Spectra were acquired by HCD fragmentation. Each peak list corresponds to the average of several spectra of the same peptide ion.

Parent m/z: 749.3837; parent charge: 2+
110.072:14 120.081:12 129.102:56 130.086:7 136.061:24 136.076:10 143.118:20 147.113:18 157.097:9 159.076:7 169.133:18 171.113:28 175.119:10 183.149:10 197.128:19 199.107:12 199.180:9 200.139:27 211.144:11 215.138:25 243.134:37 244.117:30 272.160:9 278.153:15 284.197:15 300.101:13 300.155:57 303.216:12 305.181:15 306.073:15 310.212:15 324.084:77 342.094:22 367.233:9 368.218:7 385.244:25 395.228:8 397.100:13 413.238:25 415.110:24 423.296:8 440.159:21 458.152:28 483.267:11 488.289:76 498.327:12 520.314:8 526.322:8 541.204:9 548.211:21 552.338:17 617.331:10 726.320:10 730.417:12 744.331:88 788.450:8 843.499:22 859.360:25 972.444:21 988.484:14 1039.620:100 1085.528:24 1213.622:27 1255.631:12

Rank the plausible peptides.
1. LEGILLDPVY(ph)TGK (0.99)

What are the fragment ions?
y1 +K at 147.113 | y3 +TG at 305.181 | y4 +Y(ph) at 548.211 | y6 +PV at 744.331 | y7 +D at 859.360 | y8 +L at 972.444 | y9 +L at 1085.528 | y11 +GI at 1255.631 | b2 +LE at 243.134 | b3 +G at 300.155 | b4 +I at 413.238 | b5 +L at 526.322 | y1-H2O at 129.102 | y1-NH3 at 130.086 | y6-H2O at 726.320 | b4-H2O at 395.228 | a2 at 215.138 | a3 at 272.160 | a4 at 385.244 | a5 at 498.327 | internal-GIL at 284.197 | internal-PVY(ph) at 440.159 | internal-PVY(ph)T at 541.204 | immonium Y at 136.076

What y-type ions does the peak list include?
y1, y3, y4, y6, y7, y8, y9 and y11.

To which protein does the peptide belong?
D-cysteine desulfhydrase (dcyD, P76316), residues 278 to 290.